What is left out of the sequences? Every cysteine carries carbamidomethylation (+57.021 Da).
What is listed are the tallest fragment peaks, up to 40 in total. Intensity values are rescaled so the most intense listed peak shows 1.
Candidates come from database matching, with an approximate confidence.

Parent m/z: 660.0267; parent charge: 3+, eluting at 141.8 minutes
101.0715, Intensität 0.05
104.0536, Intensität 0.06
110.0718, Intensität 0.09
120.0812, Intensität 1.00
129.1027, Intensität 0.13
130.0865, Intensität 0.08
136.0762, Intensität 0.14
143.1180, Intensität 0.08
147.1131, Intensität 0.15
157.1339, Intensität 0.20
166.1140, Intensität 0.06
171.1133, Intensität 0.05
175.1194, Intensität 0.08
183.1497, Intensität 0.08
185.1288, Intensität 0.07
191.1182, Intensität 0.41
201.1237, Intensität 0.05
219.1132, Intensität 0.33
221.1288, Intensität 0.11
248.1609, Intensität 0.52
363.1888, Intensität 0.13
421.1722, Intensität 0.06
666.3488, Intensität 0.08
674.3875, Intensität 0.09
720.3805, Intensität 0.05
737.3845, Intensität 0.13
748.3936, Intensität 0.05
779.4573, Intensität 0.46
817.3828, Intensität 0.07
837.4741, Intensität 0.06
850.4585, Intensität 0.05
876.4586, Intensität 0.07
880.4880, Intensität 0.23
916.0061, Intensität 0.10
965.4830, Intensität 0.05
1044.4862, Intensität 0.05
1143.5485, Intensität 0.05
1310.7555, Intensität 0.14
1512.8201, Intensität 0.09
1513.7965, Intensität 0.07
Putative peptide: FASDPITYRPVAIALDTK
Conf.: probable
PTMs: none; Molecular formula: C91H144N22O27; Intensity explained: 73%; Cleavages seen: 7 of 17; Termini: one end was not made by the enzyme
Labelled peaks: 147.1131 is y1 | 248.1609 is y2 | 363.1888 is y3 | 674.3875 is y12^2 | 779.4573 is y14^2 | 880.4880 is y16^2 | 916.0061 is y17^2 | 219.1132 is b2 | 421.1722 is b4 | 129.1027 is y1-H2O | 130.0865 is y1-NH3 | 191.1182 is a2 | 143.1180 is int(VA-CO) | 157.1339 is int(AI-CO) | 171.1133 is int(VA) | 185.1288 is int(AI) | 120.0812 is imm. F | 136.0762 is imm. Y

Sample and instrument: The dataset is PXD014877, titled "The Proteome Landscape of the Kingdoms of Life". Proteolysis was carried out with trypsin. The measurements used Q Exactive as the mass spectrometer and HCD for fragmentation.